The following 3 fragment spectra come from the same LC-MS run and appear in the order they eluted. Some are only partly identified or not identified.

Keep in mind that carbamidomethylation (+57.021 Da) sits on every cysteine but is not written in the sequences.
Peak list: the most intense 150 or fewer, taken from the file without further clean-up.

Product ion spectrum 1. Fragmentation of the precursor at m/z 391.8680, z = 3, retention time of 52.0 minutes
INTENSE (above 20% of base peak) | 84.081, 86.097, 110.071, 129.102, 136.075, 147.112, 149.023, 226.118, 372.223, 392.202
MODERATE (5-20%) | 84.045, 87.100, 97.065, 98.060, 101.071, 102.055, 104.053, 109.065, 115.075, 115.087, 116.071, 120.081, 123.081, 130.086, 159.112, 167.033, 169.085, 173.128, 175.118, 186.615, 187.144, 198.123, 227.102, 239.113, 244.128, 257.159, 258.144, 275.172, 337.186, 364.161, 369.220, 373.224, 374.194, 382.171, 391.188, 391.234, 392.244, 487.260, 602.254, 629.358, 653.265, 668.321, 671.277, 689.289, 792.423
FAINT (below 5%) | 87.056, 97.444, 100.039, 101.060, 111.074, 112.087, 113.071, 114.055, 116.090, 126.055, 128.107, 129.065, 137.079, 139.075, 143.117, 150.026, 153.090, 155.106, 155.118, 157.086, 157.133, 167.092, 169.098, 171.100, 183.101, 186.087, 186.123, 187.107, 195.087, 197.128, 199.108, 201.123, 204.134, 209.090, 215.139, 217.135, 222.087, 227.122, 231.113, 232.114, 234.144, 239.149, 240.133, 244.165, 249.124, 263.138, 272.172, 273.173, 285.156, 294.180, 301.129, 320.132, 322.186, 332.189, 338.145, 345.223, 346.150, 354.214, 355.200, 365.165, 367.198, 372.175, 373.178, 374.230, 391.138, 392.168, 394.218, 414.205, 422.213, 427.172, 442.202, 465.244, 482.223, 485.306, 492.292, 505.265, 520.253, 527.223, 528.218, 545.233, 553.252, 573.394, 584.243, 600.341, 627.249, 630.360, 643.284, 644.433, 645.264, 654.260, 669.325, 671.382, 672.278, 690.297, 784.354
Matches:
#1 (ac)-TTHYGSLPQK - 0.85
Explained peaks: L/I immonium 86.10 | y3 372.22 | Y immonium 136.08 | PQ internal 226.12 | y1-H2O 129.10 | K-NH3 immonium 84.08 | H immonium 110.07 | y1 147.11 | y1-NH3 130.09 | b6-H2O 671.28 | Q-NH3 immonium 84.05 | y3 isotope 373.22 | b3-H2O 364.16 | y2-NH3 258.14 | a1 116.07 | TH internal 239.11 | b6 689.29 | y7 792.42 | y2-H2O 257.16 | SL-CO internal 173.13 | b2-H2O 227.10 | y2 275.17 | y3++ 186.62 | PQ-CO internal 198.12 | y6 629.36 | b3 382.17 | b5 602.25 | Q immonium 101.07 | L/I immonium isotope 87.10 | b6-H2O isotope 672.28 | HY internal 301.13 | y3 2nd isotope 374.23 | b5-H2O 584.24 | b7-H2O 784.35 | Y immonium isotope 137.08 | PQ internal isotope 227.12 | y3-H2O 354.21 | b4-H2O 527.22 | y4 485.31 | H immonium isotope 111.07 | y3-NH3 355.20 | SL internal 201.12 | y6 isotope 630.36 | b4 545.23 | b3-H2O isotope 365.17 | y8++ 465.24 | b6 isotope 690.30

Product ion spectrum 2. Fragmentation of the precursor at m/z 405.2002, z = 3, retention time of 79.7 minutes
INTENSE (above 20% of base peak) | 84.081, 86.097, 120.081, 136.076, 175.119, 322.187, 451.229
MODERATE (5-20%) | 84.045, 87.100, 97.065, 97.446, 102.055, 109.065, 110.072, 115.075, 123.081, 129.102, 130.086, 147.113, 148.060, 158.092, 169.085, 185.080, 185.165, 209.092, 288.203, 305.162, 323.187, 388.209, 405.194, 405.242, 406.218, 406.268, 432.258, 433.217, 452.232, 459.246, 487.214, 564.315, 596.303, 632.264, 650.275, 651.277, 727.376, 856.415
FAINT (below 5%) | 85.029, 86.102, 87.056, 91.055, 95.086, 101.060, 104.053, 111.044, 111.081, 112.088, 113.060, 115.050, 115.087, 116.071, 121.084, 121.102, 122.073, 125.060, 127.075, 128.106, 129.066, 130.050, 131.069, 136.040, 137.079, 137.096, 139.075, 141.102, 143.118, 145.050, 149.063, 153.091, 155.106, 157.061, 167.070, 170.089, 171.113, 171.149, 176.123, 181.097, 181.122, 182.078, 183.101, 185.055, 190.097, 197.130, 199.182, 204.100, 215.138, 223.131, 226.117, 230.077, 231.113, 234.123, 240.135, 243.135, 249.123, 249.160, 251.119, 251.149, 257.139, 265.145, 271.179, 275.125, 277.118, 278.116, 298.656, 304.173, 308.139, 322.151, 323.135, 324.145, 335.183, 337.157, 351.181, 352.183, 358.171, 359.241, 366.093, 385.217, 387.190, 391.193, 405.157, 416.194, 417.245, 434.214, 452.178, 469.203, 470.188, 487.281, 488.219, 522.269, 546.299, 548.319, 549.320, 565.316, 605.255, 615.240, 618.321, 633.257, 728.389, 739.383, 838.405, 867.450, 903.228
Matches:
#1 NN(deam)KEYLEFR - 0.50
#2 N(deam)NKEYLEFR - 0.50
Explained peaks (top candidate): L/I immonium 86.10 | Y immonium 136.08 | y3 451.23 | y2 322.19 | y1 175.12 | F immonium 120.08 | K-NH3 immonium 84.08 | y4 564.32 | E-H2O immonium 84.05 | b5 650.28 | y1-NH3 158.09 | E immonium 102.06 | b4 487.21 | y3 isotope 452.23 | y3-H2O 433.22 | y5 727.38 | y2 isotope 323.19 | y2-NH3 305.16 | b5-H2O 632.26 | b5 isotope 651.28 | y6 856.42 | L/I immonium isotope 87.10 | a1 87.06 | Y immonium isotope 137.08 | b3 358.17 | b4-H2O 469.20 | R-NH3 immonium 112.09 | b5-NH3 633.26 | y3++ 226.12 | y4 isotope 565.32 | LE-CO internal 215.14 | b4-NH3 470.19 | y6-H2O 838.41 | F immonium isotope 121.08 | y1 isotope 176.12 | b2 230.08 | b4 isotope 488.22 | y4-H2O 546.30 | LE internal 243.14 | EF-CO internal 249.12 | EF internal 277.12

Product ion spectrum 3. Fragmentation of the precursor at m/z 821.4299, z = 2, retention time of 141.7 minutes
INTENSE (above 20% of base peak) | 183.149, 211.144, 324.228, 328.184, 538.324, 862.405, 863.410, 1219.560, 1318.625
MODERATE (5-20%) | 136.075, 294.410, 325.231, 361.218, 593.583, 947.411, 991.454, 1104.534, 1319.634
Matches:
#1 (+26)-AILVDLEPGTMDSVR - 0.90
Explained peaks: y8 862.41 | b2 211.14 | a2 183.15 | b3 324.23 | b5 538.32 | y8 isotope 863.41 | y11 1219.56 | y12 1318.63 | LVD internal 328.18 | y10 1104.53 | y12 isotope 1319.63 | y3 361.22 | y9 991.45 | b3 isotope 325.23

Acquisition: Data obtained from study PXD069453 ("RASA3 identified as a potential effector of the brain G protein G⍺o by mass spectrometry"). Biological source: Mus musculus. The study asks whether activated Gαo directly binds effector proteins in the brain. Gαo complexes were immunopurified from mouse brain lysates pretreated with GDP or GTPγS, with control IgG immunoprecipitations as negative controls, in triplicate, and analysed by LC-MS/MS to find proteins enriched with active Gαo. Conditions of this sample: material: whole brain lysate immunoprecipitate; treatment: control IgG IP; extract: gel plug in-gel tryptic digest. The peptides result from digestion with trypsin. Note that the data were acquired on Q Exactive Plus with HCD fragmentation.